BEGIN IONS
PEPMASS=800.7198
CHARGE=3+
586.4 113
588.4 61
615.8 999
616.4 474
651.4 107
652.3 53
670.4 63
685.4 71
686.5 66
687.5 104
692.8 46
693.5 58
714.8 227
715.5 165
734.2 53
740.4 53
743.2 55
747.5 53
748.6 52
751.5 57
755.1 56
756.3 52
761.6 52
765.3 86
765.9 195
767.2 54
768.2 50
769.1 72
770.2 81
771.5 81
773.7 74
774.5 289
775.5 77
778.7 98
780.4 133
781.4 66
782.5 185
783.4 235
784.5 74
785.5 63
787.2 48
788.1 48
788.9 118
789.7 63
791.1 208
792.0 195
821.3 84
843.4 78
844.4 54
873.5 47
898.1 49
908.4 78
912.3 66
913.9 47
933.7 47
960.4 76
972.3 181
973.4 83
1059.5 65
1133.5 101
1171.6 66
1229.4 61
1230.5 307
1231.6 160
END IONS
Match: LKDDQDGAEPC(+57.02)PNSVSVSNLVR
Conf.: highly likely, 90%
Mods: carbamidomethylation on C11; Calculated mass: 2399.1387 Da; Mass error: -0.5 ppm; Matched intensity: 17%; Bonds covered: 6 of 21; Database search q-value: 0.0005; Neutral mass: 2399.138 Da; Order taken from the database: L1-E9, P10-C11, P12-S14, S18-R22
Assignments: 588.4 (y5+), 687.5 (y6+), 774.5 (y7+), 873.5 (y8+), 1171.6 (y11+), 586.4 (y11++), 714.8 (y13++), 972.3 (b9+), 775.5 (y7+ 13C), 973.4 (b9+ 13C)

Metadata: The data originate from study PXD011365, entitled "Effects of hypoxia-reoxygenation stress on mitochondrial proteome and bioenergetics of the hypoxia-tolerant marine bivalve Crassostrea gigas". Species of origin: Magallana gigas. Sample conditions: material: gill mitochondria; extract: phosphoprotein-enriched mitochondrial proteins. Proteolytic enzyme: trypsin. MS2 resolution: low (0.5 m/z tolerance).